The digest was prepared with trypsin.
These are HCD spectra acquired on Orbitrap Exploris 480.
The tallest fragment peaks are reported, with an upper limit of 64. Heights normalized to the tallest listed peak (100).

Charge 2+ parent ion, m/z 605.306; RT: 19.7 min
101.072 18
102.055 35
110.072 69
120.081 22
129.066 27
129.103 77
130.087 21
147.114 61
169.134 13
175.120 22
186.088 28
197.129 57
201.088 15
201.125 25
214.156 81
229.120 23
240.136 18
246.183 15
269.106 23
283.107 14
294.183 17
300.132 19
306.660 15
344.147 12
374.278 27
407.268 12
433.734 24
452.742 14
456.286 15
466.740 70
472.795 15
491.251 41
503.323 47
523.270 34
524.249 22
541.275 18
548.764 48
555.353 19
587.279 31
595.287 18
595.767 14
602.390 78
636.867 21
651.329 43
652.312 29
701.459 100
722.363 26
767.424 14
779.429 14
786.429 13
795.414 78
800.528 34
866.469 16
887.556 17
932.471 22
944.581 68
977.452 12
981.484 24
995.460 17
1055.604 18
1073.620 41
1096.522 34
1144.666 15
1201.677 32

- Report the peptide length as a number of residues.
  Number of residues: 10.

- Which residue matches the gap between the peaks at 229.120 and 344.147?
  Peak-to-peak difference 115.027; matches aspartate (D), residue mass 115.027.

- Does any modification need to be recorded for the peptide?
  No, nothing to report.

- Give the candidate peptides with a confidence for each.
  LDDSKDELFK
Estimated confidence: near certain, 99%

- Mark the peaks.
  {"y1-H2O+": 129.103, "y1+": 147.114, "y9++": 548.764, "y5+": 651.329, "y8++": 491.251, "imm(E)": 102.055, "y9+": 1096.522, "a2+": 201.125, "y8+": 981.484, "y7++": 433.734, "b2+": 229.120, "imm(F)": 120.081, "y1-NH3+": 130.087, "y2+": 294.183, "y7+": 866.469, "y6+": 779.429, "y3+": 407.268, "b3+": 344.147}
Apparently also in the isolation window: QIANNAGAEGSVVVEKVK (3+), giving y2+ 246.183, y3+ 374.278, y4+ 503.323, b5+ 541.275, y5+ 602.390, y6+ 701.459, y7+ 800.528, y8+ 887.556, y9+ 944.581, y10+ 1073.620, y11+ 1144.666, y12+ 1201.677